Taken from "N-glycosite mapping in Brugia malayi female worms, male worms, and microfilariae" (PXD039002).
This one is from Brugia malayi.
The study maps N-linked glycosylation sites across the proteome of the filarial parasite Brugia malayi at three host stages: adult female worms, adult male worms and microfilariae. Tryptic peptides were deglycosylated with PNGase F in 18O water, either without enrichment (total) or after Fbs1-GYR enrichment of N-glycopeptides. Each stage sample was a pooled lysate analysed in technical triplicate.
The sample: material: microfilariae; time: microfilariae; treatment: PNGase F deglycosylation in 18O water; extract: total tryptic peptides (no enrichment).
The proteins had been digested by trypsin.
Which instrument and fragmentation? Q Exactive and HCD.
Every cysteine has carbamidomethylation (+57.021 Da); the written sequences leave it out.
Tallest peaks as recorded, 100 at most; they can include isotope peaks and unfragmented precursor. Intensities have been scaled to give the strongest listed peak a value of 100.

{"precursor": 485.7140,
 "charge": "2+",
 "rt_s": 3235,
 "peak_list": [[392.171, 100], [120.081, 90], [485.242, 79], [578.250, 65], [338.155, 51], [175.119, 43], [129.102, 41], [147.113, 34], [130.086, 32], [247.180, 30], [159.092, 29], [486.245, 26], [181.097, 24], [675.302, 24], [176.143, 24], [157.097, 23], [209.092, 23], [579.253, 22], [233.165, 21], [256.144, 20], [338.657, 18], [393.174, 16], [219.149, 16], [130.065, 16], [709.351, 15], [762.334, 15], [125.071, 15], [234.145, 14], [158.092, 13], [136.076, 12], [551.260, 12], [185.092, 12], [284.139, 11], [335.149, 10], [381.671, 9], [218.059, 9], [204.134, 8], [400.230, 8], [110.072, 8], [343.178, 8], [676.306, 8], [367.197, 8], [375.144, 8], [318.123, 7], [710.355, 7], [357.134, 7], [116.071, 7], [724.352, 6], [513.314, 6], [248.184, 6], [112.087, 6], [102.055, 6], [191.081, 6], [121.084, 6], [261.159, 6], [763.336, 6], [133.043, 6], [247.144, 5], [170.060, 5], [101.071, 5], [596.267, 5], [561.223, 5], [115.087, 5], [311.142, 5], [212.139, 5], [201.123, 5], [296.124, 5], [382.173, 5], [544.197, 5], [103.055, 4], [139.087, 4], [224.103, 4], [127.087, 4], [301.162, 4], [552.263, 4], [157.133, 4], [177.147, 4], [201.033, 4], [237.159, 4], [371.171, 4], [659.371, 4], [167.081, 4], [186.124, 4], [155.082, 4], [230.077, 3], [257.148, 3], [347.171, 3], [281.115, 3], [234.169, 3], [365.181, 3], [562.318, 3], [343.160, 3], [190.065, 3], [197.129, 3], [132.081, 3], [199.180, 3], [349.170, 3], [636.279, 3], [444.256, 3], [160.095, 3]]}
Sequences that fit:
1) (-17.03)-QPSPWGCR, 99%
Modified residues: cyclisation to pyroglutamate on the N-terminus
Monoisotopic mass: 969.4127 Da
Precursor error: +0.8 ppm
Share of listed intensity explained: 41%
Bonds covered: 6 of 7
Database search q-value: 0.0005
Species: Brugia malayi
Neutral mass: 969.413 Da
Order taken from the database: Q1-P2
Assigned peaks: 101.07 = Q immonium; 112.09 = R-NH3 immonium; 133.04 = C(cam) immonium; 158.09 = y1-NH3; 159.09 = W immonium; 160.10 = W immonium isotope; 175.12 = y1; 181.10 = a2; 191.08 = b2-H2O; 209.09 = b2; 281.12 = y4-NH3++; 296.12 = b3; 318.12 = y2-NH3; 335.15 = y2; 338.16 = y5++; 338.66 = y5++ isotope; 371.17 = int SPW; 375.14 = y3-NH3; 381.67 = y6++; 382.17 = y6++ isotope; 392.17 = y3; 393.17 = y3 isotope; 561.22 = y4-NH3; 578.25 = y4; 579.25 = y4 isotope; 636.28 = b6; 675.30 = y5; 676.31 = y5 isotope; 762.33 = y6; 763.34 = y6 isotope